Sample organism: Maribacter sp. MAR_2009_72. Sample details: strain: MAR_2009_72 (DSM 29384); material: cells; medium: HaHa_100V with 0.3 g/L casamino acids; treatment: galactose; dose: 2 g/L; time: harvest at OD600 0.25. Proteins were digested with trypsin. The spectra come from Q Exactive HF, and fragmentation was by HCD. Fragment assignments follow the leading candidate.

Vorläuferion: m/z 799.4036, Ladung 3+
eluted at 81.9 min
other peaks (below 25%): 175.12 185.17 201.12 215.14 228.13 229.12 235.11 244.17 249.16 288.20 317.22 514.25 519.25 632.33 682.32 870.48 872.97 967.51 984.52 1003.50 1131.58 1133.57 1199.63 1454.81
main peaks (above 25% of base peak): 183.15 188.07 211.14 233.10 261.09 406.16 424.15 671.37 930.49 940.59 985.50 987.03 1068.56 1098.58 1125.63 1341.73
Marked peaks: y(5) 632.33; y(8) 1003.50; y(11) 1341.73; y(11)++ 671.37; y(12) 1454.81; y(14)++ 872.97; y(15)++ 930.49; y(16)++ 987.03; y(17)++ 1068.56; b(2) 261.09; b(3) 424.15; a(2) 233.10; internal-LP-CO 183.15; internal-LD-CO 201.12; internal-LP 211.14; internal-LD 229.12; internal-DFE(+14.02) 406.16; internal-LDFE(+14.02) 519.25
Leading candidate: MEYLDFE(+14.02)LPIKELEEQLDK (confidence 85%); or none of these (confidence 15%)
Formula: C109H170N22O36S | Calculated mass: 2395.1869 Da | Matched intensity: 58% | Backbone bonds with an ion: 8 of 18 | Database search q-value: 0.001 | Neutral mass: 2395.189 Da | Residues the ladder does not order: M1-E2, F6-E7, P9-K11, E12-E14, E15-K19